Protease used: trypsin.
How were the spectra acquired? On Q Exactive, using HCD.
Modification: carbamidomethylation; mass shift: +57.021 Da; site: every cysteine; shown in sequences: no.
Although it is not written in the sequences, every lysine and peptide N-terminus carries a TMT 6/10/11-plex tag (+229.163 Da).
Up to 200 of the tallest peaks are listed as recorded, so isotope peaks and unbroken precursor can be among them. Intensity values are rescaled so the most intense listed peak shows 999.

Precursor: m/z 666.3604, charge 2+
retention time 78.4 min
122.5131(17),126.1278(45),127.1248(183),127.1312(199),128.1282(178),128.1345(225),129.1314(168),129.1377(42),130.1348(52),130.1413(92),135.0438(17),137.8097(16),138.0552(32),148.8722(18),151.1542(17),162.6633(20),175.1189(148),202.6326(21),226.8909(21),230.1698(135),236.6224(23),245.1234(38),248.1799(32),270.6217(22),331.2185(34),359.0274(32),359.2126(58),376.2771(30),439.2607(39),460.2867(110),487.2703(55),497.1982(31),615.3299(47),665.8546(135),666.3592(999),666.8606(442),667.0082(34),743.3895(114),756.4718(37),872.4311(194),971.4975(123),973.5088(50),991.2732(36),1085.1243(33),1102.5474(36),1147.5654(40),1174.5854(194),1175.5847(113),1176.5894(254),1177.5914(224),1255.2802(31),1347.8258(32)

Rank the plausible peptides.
{"EQQQEVVSR": "99%"}

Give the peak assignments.
126.1278,reporter
127.1248,reporter
127.1312,reporter
128.1282,reporter
128.1345,reporter
129.1314,reporter
129.1377,reporter
130.1348,reporter
130.1413,reporter
175.1189,y1
230.1698,tag ion
245.1234,y2-NH3
331.2185,a1
359.2126,b1
460.2867,y4
487.2703,b2
615.3299,b3
666.3592,prec++
666.8606,prec++ iso1
743.3895,b4
872.4311,b5
971.4975,b6
973.5088,y8

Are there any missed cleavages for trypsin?
No missed sites.